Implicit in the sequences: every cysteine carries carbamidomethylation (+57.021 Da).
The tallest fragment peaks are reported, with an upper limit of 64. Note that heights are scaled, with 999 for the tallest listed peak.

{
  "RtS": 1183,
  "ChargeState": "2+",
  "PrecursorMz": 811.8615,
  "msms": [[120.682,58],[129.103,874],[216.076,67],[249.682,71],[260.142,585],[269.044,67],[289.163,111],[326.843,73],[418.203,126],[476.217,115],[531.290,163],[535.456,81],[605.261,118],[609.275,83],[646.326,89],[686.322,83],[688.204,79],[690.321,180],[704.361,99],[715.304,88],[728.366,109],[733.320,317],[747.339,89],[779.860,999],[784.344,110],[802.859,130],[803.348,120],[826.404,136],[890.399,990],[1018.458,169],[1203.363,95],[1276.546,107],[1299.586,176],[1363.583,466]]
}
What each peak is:
- y2, 289.163
- y3, 418.203
- y4, 531.290
- y5, 646.326
- y7, 890.399
- y8, 1018.458
- y10, 1276.546
- y11, 1363.583
- b2, 260.142
- b4, 476.217
- b5, 605.261
- b6, 733.320
- y7-CH4SO, 826.404
- y11-CH4SO, 1299.586
- b6-H2O, 715.304
- p-CH4SO(2+), 779.860
- p-H2O(2+), 802.859
- p-NH3(2+), 803.348
Match: MKSEEQPM(+15.99)DLENR (99%)
Modifications: oxidation on M8; Precursor mass error: +0.5 ppm; From protein: Remodeling and spacing factor 1 (RSF1, Q96T23); Residues: 253-265; Organism: Homo sapiens; Precursor neutral mass: 1621.708 Da; Order not shown by the fragments: M1-K2, P7-M8, N12-R13

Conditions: Sample source (organism): Homo sapiens. Sample conditions: strain: U2OS; treatment: hydroxyurea; time: 2 h; extract: His10-SUMO-2 conjugate purification (denaturing). Digestion was done with trypsin. These are HCD spectra.